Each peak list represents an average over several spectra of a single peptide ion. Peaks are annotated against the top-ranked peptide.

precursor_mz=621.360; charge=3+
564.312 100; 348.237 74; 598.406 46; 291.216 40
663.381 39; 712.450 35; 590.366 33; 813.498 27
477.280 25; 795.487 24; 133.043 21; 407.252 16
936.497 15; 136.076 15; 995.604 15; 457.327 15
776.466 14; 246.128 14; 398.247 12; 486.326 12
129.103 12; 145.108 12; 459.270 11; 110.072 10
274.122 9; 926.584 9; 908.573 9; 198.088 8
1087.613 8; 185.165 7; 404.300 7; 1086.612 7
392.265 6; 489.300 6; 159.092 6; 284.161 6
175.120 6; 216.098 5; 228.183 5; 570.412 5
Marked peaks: 291.216 y1 +K[iTRAQ4plex], 348.237 y2 +G, 477.280 y3 +E, 564.312 y4 +S, 663.381 y5 +V, 776.466 y6 +L, 936.497 y7 +C[Carbamidomethyl], 598.406 b4, 712.450 b5 +N, 813.498 b6 +T, 926.584 b7 +L, 1086.612 b8 +C[Carbamidomethyl], 459.270 y3-H2O, 795.487 b6-H2O, 908.573 b7-H2O, 457.327 a3, 570.412 a4, 198.088 internal NT-H2O, 216.098 internal NT, 246.128 internal LC[Carbamidomethyl]-CO, 274.122 internal LC[Carbamidomethyl], 133.043 imm(C(cam)), 145.108 tag ion, 1087.613 b8 13C
Top hit: [iTRAQ4plex]-LNLINTLC[Carbamidomethyl]LVSEGK[iTRAQ4plex]
Assignment confidence: very strong, 99%
Runners-up: none
Molecular formula: C76[13C]6H144N20[15N]2O24S | Monoisotopic mass: 1861.0587 Da | Explained intensity: 77% | Backbone bonds with an ion: 10 of 13

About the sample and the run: The sample material stems from Plasmodium falciparum. MS/MS fragmentation: HCD.